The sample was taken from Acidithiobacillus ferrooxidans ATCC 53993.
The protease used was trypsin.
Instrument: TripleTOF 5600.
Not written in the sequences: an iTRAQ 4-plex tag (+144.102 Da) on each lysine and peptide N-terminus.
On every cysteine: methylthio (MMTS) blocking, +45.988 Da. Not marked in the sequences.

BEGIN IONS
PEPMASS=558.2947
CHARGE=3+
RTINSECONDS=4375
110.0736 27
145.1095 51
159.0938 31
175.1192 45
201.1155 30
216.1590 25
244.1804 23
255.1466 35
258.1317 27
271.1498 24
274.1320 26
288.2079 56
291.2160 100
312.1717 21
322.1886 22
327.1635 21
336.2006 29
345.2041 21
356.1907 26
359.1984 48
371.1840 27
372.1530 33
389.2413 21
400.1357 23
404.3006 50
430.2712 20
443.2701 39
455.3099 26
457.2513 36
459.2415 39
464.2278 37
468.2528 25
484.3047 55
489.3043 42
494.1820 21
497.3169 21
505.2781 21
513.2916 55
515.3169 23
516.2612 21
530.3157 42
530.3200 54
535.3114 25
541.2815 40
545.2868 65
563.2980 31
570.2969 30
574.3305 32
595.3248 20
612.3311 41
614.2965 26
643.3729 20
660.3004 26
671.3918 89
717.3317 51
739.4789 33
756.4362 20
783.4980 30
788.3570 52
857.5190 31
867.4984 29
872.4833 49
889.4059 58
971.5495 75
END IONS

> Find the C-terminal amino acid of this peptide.
Arginine [R].

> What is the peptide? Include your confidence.
RQELITAGDWSPR (99%)

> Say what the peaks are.
- b4, 671.39
- y4, 545.29
- y8, 889.41
- y7, 788.36
- whole tag, 145.11
- y6, 717.33
- y3, 359.20
- y1, 175.12
- a3, 530.32
- b3-NH3, 541.28
- b6++, 443.27
- y2-NH3, 255.15
- imm. W, 159.09
- b4++, 336.20
- y11-NH3++, 614.30
- y5, 660.30
- b3-NH3++, 271.15